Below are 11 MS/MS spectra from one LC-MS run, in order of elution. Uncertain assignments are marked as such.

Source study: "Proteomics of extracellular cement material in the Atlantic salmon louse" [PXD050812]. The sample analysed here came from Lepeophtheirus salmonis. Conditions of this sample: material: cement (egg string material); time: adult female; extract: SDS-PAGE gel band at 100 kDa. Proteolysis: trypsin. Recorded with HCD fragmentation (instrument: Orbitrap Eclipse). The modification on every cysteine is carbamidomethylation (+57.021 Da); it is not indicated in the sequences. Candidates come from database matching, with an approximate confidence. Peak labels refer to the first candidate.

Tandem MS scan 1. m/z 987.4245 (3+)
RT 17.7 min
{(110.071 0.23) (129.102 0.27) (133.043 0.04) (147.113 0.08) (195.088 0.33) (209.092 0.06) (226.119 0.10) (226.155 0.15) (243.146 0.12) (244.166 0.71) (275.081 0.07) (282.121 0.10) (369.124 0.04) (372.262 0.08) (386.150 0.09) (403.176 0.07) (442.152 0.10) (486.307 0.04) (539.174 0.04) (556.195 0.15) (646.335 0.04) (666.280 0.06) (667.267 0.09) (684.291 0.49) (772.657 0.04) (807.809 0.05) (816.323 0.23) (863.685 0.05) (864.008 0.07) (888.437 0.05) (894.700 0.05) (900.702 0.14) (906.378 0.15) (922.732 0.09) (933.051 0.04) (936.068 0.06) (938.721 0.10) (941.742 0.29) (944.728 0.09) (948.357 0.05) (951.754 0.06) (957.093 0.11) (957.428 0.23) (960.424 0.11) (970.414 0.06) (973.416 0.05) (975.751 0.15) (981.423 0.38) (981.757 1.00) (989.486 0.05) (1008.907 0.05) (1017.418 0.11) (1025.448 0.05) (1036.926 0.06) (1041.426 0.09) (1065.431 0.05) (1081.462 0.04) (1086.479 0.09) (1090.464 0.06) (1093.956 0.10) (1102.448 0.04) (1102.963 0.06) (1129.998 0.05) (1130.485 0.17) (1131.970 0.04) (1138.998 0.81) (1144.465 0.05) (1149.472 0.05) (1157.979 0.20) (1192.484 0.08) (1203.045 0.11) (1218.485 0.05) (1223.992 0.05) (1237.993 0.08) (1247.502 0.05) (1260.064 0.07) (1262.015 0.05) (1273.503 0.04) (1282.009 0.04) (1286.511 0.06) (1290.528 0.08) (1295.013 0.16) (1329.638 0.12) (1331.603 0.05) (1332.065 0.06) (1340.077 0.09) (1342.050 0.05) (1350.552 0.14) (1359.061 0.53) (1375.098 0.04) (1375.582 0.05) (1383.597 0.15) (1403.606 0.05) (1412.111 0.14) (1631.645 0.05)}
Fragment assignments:
mz,ion
147.113,y1 +K
244.166,y2 +P
372.262,y3 +K
486.307,y4 +N
646.335,y5 +C
888.437,y8 +GGQ
989.486,y9 +T
1329.638,y12 +PGW
960.424,y16^2
1090.464,y18^2 +ME
1138.998,y19^2 +P
1203.045,y20^2 +K
1260.064,y21^2 +N
1340.077,y22^2 +C
1383.597,y23^2 +S
922.732,y23^3
1412.111,y24^2 +G
941.742,y24^3
195.088,b2 +HG
282.121,b3 +S
442.152,b4 +C
556.195,b5 +N
684.291,b6 +K
1041.426,b9 +PME
1631.645,b13
816.323,b13^2
1036.926,b17^2
1065.431,b18^2 +G
1093.956,b19^2 +G
1157.979,b20^2 +Q
1237.993,b21^2 +C
1295.013,b22^2 +N
1359.061,b23^2 +K
129.102,y1-H2O
226.155,y2-H2O
1081.462,y18-H2O^2
1129.998,y19-H2O^2
1130.485,y19-NH3^2
1375.098,y23-NH3^2
1403.606,y24-NH3^2
539.174,b5-NH3
666.280,b6-H2O
667.267,b6-NH3
807.809,b13-NH3^2
1149.472,b20-NH3^2
1286.511,b22-NH3^2
1350.552,b23-NH3^2
981.423,precursor-H2O^3
981.757,precursor-NH3^3
243.146,internal NK
275.081,internal CN
403.176,internal CNK
110.071,imm(H)
133.043,imm(C(cam))
Leading candidate: HGSCNKPMECNCRPGWTGGQCNKPK
How sure: secure
Modifications: only the fixed ones | Formula: C118H186N42O38S5 | Explained intensity: 75% | Observed mass: 2959.252 Da | Stretches of unproven order: M8-E9, C10-R13, P14-W16

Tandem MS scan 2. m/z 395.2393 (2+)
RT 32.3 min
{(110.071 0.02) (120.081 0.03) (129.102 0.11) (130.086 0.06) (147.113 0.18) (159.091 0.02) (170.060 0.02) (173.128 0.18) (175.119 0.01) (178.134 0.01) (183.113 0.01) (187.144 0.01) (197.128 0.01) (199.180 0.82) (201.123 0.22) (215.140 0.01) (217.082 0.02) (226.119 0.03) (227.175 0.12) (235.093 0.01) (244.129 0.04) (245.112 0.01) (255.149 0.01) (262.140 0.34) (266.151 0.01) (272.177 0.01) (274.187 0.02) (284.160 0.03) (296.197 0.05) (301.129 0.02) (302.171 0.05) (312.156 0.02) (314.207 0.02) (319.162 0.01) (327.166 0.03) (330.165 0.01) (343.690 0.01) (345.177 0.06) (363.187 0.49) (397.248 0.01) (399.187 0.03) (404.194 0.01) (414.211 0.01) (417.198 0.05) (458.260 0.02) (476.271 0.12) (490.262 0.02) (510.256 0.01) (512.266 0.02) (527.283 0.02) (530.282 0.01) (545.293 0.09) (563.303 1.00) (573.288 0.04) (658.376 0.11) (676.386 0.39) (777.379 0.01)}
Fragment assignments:
mz,ion
147.113,y1 +K
262.140,y2 +D
363.187,y3 +T
476.271,y4 +L
563.303,y5 +S
676.386,y6 +L
227.175,b2 +LL
314.207,b3 +S
129.102,y1-H2O
130.086,y1-NH3
244.129,y2-H2O
245.112,y2-NH3
345.177,y3-H2O
458.260,y4-H2O
545.293,y5-H2O
658.376,y6-H2O
296.197,b3-H2O
199.180,a2
173.128,internal LS-CO
183.113,internal LS-H2O
187.144,internal LT-CO
197.128,internal LT-H2O
201.123,internal LS
215.140,internal LT
217.082,internal TD
284.160,internal SLT-H2O
302.171,internal SLT
312.156,internal LTD-H2O
330.165,internal LTD
417.198,internal SLTD
Leading candidate: LLSLTDK
How sure: secure
Modifications: none | Formula: C35H64N8O12 | Explained intensity: 91% | Observed mass: 788.464 Da | Stretches of unproven order: none

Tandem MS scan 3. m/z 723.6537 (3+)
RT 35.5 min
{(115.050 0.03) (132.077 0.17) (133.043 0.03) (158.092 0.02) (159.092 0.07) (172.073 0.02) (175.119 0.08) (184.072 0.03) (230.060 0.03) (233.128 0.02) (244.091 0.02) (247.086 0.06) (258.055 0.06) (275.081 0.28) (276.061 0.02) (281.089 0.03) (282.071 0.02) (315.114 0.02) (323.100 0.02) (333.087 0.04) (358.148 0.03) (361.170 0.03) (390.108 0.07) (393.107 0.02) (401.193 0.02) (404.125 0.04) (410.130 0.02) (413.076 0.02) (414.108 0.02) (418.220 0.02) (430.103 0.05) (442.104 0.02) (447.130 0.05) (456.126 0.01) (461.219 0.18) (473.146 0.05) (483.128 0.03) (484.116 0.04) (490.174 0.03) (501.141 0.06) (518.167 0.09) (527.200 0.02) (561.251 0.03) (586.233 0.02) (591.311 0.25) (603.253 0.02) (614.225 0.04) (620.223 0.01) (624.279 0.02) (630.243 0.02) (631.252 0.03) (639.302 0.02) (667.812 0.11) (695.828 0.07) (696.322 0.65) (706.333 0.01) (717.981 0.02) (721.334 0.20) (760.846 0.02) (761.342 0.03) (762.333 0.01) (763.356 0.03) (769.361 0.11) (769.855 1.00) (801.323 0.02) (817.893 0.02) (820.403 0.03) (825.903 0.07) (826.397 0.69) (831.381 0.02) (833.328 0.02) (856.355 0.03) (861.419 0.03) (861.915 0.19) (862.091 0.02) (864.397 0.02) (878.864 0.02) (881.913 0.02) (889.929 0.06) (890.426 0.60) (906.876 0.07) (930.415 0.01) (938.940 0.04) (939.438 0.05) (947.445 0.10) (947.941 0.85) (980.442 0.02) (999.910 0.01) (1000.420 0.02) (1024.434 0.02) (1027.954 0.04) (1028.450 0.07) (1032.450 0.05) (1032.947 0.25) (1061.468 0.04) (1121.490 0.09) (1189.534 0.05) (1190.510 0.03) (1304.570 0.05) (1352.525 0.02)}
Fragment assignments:
mz,ion
175.119,y1 +R
591.311,y5
695.828,y13^2
769.361,y14^2 +F
825.903,y15^2 +L
861.419,y16^2 +A
889.929,y17^2 +G
947.445,y18^2 +D
275.081,b2 +NC
390.108,b3 +D
447.130,b4 +G
518.167,b5 +A
631.252,b6 +L
158.092,y1-NH3
760.846,y14-NH3^2
938.940,y18-NH3^2
258.055,b2-NH3
430.103,b4-NH3
501.141,b5-NH3
614.225,b6-NH3
247.086,a2
490.174,a5
603.253,a6
133.043,imm(C(cam))
761.342,y14-NH3^2 M+1
826.397,y15^2 M+1
861.915,y16^2 M+1
890.426,y17^2 M+1
939.438,y18-NH3^2 M+1
947.941,y18^2 M+1
Leading candidate: NCDGALFGGRPCTGNSTVER as its M+1 isotope
How sure: probable
Modifications: only the fixed ones | Formula: C86H138N30O32S2 | Explained intensity: 49% | Observed mass: 2167.939 Da (M+1 peak) | Stretches of unproven order: N1-C2, G8-N15, S16-E19
Probably co-isolated: NGWTGRDCNECVPYPGCK, 3+, precursor 723.97. Ions: b2 172.073, b3 358.148, y4 461.219, y5 624.279, y6 721.334, y7 820.403

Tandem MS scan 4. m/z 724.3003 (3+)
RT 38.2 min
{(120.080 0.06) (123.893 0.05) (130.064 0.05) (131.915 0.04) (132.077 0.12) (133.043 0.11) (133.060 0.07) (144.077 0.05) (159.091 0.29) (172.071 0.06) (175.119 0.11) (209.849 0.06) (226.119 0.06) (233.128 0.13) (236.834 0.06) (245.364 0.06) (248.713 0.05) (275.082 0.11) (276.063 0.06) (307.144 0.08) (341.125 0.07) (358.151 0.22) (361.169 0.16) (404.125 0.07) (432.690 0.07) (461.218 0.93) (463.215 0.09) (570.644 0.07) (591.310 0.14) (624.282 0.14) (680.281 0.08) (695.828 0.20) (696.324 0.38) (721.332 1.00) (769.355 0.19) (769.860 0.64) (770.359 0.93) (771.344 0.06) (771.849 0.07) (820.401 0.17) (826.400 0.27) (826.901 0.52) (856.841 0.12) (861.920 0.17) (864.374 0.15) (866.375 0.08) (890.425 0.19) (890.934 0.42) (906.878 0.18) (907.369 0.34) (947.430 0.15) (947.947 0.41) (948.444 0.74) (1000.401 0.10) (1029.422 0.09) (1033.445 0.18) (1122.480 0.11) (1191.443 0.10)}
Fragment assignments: no ion series assigned
Leading candidate: unassigned
Observed mass: 2169.879 Da
Part of the spectrum fits: NGWTGRDCNECVPYPGCK, 3+, precursor 723.97. Ions: b2 172.071, y2 307.144, b3 358.151, y4 461.218, y5 624.282, y6 721.332, y7 820.401

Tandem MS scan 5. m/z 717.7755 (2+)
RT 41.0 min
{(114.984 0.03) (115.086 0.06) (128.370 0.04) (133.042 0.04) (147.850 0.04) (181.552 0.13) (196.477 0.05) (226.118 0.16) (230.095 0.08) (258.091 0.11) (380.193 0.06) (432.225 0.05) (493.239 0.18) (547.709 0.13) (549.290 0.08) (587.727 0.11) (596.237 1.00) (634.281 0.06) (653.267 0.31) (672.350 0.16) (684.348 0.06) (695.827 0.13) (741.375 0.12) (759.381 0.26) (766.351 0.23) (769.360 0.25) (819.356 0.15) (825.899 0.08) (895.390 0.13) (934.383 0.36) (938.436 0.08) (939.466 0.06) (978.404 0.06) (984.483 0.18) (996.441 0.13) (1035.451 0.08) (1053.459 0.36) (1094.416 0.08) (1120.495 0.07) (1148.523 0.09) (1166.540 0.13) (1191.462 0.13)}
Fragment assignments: no ion series assigned
Leading candidate: unknown
Observed mass: 1433.536 Da
Part of the spectrum fits: IRECISPQLGTELCSGSSR, 3+, precursor 717.35. Ions: y5 493.239, y6 653.267, b5 672.350, b6 759.381, y7 766.351, y8 895.390, y9 996.441, y10 1053.459, y11 1166.540

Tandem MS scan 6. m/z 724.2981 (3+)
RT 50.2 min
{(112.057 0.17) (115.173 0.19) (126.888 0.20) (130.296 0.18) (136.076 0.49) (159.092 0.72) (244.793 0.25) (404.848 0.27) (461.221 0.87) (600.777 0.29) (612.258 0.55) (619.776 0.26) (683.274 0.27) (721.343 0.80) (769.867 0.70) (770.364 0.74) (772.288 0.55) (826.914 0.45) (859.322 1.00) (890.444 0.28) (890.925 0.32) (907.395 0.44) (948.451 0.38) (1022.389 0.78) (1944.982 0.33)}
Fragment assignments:
mz,ion
461.221,y4
Leading candidate: QNRASCGACM(+15.99)QCNRPGCK
How sure: uncertain
Lower-ranked matches: QNRASCGACMQCNRP(+15.99)GCK - outside chance
Observed mass: 2169.872 Da

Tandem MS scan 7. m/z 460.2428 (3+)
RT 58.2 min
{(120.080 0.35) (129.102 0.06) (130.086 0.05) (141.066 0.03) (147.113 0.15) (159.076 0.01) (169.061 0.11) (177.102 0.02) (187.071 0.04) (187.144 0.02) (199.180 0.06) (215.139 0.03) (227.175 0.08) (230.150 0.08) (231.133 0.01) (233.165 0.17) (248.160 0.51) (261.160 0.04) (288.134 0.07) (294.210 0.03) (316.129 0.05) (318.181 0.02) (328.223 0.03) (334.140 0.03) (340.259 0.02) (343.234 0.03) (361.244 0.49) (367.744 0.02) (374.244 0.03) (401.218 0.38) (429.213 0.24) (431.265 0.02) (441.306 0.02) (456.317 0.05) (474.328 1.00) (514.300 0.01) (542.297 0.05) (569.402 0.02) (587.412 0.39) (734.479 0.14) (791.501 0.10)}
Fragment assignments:
mz,ion
147.113,y1 +K
316.129,b2 +WE
429.213,b3 +I
542.297,b4 +L
129.102,y1-H2O
130.086,y1-NH3
288.134,a2
401.218,a3
514.300,a4
Leading candidate: WEILMARSSASK
How sure: favoured
Observed mass: 1377.707 Da
Probably co-isolated: EGFILLTK, 2+, precursor 460.78. Ions: b2 187.071, y2 248.160, b3 334.140, y3 361.244, y4 474.328, y5 587.412, y6 734.479, y7 791.501

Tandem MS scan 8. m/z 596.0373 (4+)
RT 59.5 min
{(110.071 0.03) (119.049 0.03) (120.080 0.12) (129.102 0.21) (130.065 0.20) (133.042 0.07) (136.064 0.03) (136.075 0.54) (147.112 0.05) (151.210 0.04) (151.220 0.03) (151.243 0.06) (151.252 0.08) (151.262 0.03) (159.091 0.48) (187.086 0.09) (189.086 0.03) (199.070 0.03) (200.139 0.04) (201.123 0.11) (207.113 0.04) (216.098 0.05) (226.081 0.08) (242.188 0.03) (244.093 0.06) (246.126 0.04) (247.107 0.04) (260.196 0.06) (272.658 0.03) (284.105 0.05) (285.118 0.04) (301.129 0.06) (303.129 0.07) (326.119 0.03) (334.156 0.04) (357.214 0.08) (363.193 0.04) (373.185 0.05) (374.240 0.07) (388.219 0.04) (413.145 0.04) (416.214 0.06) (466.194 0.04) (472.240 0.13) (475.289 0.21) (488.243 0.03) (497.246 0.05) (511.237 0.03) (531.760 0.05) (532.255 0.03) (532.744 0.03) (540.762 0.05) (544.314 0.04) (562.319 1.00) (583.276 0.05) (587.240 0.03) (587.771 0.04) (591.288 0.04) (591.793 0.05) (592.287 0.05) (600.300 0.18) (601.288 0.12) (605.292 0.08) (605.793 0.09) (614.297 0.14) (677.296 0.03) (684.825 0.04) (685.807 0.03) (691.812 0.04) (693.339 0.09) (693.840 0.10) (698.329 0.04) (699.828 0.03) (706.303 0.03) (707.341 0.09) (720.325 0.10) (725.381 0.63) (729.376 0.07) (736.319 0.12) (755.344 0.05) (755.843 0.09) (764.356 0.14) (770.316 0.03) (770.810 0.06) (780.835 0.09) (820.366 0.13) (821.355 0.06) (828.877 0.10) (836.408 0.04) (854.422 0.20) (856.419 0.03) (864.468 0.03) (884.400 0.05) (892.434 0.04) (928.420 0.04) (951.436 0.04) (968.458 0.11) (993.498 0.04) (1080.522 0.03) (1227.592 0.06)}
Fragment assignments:
mz,ion
147.112,y1 +K
260.196,y2 +I
374.240,y3 +N
475.289,y4 +T
562.319,y5 +S
725.381,y6 +Y
363.193,y6^2
854.422,y7 +E
968.458,y8 +N
242.188,b2 +KI
357.214,b3 +D
472.240,b4 +D
601.288,b5 +E
729.376,b6 +K
892.434,b7 +Y
993.498,b8 +T
497.246,b8^2
1080.522,b9 +S
540.762,b9^2
1227.592,b10 +F
614.297,b10^2
707.341,b11^2 +W
764.356,b12^2 +N
828.877,b13^2 +E
129.102,y1-H2O
544.314,y5-H2O
272.658,y5-H2O^2
836.408,y7-H2O
951.436,y8-NH3
583.276,b5-H2O
488.243,b8-H2O^2
531.760,b9-H2O^2
532.255,b9-NH3^2
605.292,b10-H2O^2
605.793,b10-NH3^2
698.329,b11-H2O^2
755.344,b12-H2O^2
755.843,b12-NH3^2
820.366,b13-NH3^2
591.793,precursor-NH3^4
189.086,internal TS
216.098,internal TN
226.081,internal NE-H2O
244.093,internal NE
285.118,internal STN-H2O
301.129,internal WN
303.129,internal STN
334.156,internal FW
416.214,internal STNI
466.194,internal YSTN
120.080,imm(F)
136.075,imm(Y)
159.091,imm(W)
Leading candidate: KIDDEKYTSFWNEYSTNIK
How sure: secure
Modifications: none | Formula: C108H157N25O36 | Explained intensity: 70% | Observed mass: 2380.120 Da | Stretches of unproven order: K1-I2

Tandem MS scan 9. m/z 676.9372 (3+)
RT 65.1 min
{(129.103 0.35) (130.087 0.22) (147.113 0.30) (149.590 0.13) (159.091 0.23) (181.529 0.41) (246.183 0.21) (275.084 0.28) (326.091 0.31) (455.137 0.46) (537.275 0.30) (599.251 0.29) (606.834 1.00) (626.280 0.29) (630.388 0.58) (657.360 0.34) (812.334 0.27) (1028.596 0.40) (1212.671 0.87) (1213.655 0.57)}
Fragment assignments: no ion series assigned
Leading candidate: unidentified
Observed mass: 2027.790 Da

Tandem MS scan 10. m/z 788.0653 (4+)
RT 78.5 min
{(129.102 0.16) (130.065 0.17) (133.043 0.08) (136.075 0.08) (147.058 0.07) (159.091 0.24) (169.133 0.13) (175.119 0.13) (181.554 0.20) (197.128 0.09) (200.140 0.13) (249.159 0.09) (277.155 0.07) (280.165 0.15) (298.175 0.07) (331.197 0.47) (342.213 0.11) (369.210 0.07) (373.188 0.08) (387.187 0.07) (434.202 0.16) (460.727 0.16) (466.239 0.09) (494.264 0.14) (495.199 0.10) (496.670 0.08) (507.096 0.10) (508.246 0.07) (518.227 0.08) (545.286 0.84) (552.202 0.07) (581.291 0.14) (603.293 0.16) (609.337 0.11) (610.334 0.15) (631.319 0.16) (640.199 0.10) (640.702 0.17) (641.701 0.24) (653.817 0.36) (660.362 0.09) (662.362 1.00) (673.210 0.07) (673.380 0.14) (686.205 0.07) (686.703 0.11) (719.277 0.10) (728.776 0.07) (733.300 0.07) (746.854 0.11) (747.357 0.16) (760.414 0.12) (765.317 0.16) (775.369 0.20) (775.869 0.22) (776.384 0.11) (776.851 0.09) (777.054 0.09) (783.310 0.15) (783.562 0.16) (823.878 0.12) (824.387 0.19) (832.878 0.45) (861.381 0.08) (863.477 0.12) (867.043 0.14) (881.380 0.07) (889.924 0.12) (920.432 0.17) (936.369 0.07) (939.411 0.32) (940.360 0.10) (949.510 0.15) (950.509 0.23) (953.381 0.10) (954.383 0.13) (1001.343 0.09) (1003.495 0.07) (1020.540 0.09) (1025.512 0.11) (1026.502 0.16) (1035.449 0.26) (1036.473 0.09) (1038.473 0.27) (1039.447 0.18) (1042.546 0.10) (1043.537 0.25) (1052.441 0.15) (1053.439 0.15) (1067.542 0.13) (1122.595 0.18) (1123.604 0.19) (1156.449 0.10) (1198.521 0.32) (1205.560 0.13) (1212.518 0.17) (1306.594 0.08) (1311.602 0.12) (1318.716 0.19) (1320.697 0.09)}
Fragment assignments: no ion series assigned
Leading candidate: not identified
Observed mass: 3148.232 Da

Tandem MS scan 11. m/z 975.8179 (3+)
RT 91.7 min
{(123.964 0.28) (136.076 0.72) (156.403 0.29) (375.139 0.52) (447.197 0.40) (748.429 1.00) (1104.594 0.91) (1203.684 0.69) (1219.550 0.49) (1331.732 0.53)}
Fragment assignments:
mz,ion
748.429,y6
1104.594,y9 +NEL
1203.684,y10 +V
1331.732,y11 +Q
136.076,imm(Y)
Leading candidate: VSEETIEGVCDVIYQVNELPEYIVK
How sure: uncertain
Observed mass: 2924.432 Da